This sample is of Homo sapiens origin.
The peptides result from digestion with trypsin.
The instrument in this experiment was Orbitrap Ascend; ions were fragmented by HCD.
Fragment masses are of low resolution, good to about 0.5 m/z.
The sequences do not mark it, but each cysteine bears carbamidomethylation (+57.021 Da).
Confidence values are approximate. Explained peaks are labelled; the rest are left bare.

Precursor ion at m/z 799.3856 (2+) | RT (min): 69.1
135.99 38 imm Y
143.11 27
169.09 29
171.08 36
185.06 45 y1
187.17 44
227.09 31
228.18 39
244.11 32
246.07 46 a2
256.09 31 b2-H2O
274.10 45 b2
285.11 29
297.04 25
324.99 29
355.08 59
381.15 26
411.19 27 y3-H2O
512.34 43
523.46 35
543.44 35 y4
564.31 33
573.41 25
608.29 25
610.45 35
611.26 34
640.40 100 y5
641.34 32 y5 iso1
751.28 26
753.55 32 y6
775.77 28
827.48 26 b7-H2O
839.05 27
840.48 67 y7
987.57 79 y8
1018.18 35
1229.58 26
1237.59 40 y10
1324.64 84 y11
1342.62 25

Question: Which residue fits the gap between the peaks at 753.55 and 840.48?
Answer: The separation is 86.93, consistent with serine (S) at residue mass 87.03.

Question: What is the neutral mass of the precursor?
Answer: In daltons, 1596.757, from (m/z − 1.00728) × 2.

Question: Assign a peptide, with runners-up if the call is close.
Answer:
1) SWSSYFSLPNPFR[Label:13C(6)15N(4)] (99%)

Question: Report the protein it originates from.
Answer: Insulin receptor substrate 4 (IRS4, O14654), residues 804 to 816.

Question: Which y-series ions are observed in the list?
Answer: y1, y4, y5, y6, y7, y8, y10 and y11.

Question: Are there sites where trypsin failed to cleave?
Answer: No, none.